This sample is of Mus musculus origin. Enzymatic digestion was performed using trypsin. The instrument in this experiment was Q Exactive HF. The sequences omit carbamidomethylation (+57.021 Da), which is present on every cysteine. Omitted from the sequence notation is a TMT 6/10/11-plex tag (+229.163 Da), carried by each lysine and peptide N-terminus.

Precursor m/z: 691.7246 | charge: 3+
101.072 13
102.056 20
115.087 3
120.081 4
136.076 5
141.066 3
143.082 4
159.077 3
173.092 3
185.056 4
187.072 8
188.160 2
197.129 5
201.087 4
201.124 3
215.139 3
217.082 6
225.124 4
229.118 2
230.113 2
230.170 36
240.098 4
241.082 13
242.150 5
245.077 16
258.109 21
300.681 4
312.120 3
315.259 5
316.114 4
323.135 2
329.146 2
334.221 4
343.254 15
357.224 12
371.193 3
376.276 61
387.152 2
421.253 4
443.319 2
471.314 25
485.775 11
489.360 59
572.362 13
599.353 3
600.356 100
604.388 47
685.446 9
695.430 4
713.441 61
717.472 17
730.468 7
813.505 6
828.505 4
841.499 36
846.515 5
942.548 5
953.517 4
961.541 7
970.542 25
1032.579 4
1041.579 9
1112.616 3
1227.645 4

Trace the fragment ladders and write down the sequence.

Neutral mass 2072.152 Da (precursor m/z 691.7246, 3+).

y series (read from the C-terminus; start 19.018, water plus a proton):
y1 376.276: +357.258 = K(+229.16)
y2 489.360: +113.084 = L/I
y3 604.388: +115.028 = D
y4 717.472: +113.084 = L/I
y5 846.515: +129.043 = E
y6 961.541: +115.026 = D
y7 1032.579: +71.038 = A
From the last y ion to the intact peptide (MH+): 1040.58 = an open gap

b series (read from the N-terminus; start 1.007, a proton):
b1 343.254: +342.247 = L/I with the terminal +229.16
b2 471.314: +128.060 = Q
b3 600.356: +129.042 = E
b4 713.441: +113.085 = L/I
b5 841.499: +128.058 = Q
b6 970.542: +129.043 = E
b7 1041.579: +71.037 = A
b8 1112.616: +71.037 = A
b9 1227.645: +115.029 = D

Sequence matched: LQELQEAADELDLK (theoretical mass 2072.141 Da). Telling L from I takes more than these masses.

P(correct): 0.99
Ion assignments: 101.07 is Q immonium, 102.06 is E immonium, 115.09 is internal AA-CO, 143.08 is internal AA, 159.08 is internal AD-CO, 173.09 is internal EA-CO, 187.07 is internal AD, 201.09 is internal EA, 201.12 is internal LD-CO, 217.08 is internal DE-CO, 229.12 is internal LD, 230.11 is internal QE-CO, 230.17 is tag ion, 240.10 is internal QE-H2O, 242.15 is internal LQ, 245.08 is internal DE, 258.11 is internal QE, 315.26 is a1, 316.11 is internal ADE, 329.15 is internal QEA, 343.25 is b1, 371.19 is internal QEL, 376.28 is y1, 387.15 is internal EAAD, 443.32 is a2, 471.31 is b2, 489.36 is y2, 572.36 is a3, 600.36 is b3, 604.39 is y3, 685.45 is a4, 695.43 is b4-H2O, 713.44 is b4, 717.47 is y4, 813.51 is a5, 828.51 is y5-H2O, 841.50 is b5, 846.52 is y5, 942.55 is a6, 953.52 is b6-NH3, 961.54 is y6, 970.54 is b6, 1032.58 is y7, 1041.58 is b7, 1112.62 is b8, 1227.65 is b9